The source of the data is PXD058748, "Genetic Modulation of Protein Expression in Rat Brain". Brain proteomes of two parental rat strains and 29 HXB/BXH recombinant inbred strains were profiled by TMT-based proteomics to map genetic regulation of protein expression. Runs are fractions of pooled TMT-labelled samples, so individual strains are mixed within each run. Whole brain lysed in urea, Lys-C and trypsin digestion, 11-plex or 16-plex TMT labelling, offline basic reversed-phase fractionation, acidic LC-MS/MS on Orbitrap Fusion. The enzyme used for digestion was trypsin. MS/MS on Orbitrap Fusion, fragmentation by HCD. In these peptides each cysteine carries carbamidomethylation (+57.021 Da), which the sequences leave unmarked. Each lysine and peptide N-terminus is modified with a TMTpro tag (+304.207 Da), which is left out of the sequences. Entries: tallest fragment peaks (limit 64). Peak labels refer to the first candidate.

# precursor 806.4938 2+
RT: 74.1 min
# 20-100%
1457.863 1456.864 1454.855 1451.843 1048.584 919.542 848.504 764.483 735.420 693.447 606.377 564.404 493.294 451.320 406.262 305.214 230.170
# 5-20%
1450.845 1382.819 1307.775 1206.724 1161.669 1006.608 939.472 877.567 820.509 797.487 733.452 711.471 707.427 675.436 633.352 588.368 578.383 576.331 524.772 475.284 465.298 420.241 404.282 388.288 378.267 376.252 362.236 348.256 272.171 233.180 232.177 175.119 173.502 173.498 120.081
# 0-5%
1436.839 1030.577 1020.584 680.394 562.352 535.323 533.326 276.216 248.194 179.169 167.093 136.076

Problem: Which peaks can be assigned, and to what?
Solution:
| m/z | ion |
|---|---|
| 451.320 | y1 +K |
| 564.404 | y2 +L |
| 693.447 | y3 +E |
| 764.483 | y4 +A |
| 877.567 | y5 +I |
| 1006.608 | y6 +E |
| 1206.724 | y8 +SL |
| 406.262 | b1 +T |
| 493.294 | b2 +S |
| 606.377 | b3 +L |
| 735.420 | b4 +E |
| 848.504 | b5 +I |
| 919.542 | b6 +A |
| 1048.584 | b7 +E |
| 1161.669 | b8 +L |
| 675.436 | y3-H2O |
| 475.284 | b2-H2O |
| 588.368 | b3-H2O |
| 1030.577 | b7-H2O |
| 378.267 | a1 |
| 465.298 | a2 |
| 578.383 | a3 |
| 707.427 | a4 |
| 820.509 | a5 |
| 1020.584 | a7 |
| 797.487 | precursor-H2O²⁺ |
| 305.214 | tag ion |

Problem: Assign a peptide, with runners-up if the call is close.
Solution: TSLEIAELK
Match probability: 99%

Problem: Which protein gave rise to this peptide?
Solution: YEATS domain-containing protein 4 (Yeats4, A6IGR9), residues 190 to 198.